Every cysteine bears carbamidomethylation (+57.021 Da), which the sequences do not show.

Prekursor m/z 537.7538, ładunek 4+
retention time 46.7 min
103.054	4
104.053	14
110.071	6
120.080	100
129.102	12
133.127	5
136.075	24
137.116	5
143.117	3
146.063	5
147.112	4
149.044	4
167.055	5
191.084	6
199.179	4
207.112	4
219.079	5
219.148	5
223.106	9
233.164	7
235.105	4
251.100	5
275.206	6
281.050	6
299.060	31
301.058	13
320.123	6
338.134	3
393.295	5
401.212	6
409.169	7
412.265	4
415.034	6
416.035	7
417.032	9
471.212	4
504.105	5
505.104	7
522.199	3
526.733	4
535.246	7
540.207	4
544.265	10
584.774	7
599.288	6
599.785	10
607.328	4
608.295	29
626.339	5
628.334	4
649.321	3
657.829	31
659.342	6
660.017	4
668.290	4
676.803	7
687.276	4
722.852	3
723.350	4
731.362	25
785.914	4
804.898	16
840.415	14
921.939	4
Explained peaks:
ion	m/z
imm M	104.053
imm H	110.071
imm F	120.080
y1-H2O	129.102
imm Y	136.075
y1	147.112
a2	191.084
int YA-CO	207.112
b2	219.079
int SY-CO	223.106
int YA	235.105
int SY	251.100
y2	275.206
int SSY-H2O	320.123
int SSY	338.134
int SSYA	409.169
y3	412.265
b5-H2O	522.199
b5	540.207
y8^2+	544.265
y9-H2O^2+	599.288
y9-NH3^2+	599.785
y9^2+	608.295
y10-NH3^2+	649.321
y10^2+	657.829
b6	687.276
y11-NH3^2+	722.852
y11-NH3^2+ isotope	723.350
y11^2+	731.362
y12^2+	804.898
y13^2+	840.415
y14^2+	921.939
Peptide: MSSYAFFVQTCREEHKK
Conf.: 90%
Formula: C94H142N26O28S2; Monoisotopic mass: 2146.9928 Da; Error: -3.1 ppm; Backbone bonds with an ion: 11 of 16; Observed mass: 2146.986 Da; Stretches of unproven order: M1-S2, T10-E14

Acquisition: Species of origin: Homo sapiens. Sample conditions: extract: whole proteome; method: triplex SILAC (light/medium/heavy), basic reversed-phase fractionation, Q Exactive; silac mix: light lenalidomide 1 uM, medium lenalidomide 10 uM, heavy DMSO; fraction: 24. Proteins were proteolysed with trypsin. Peptides were fragmented with HCD.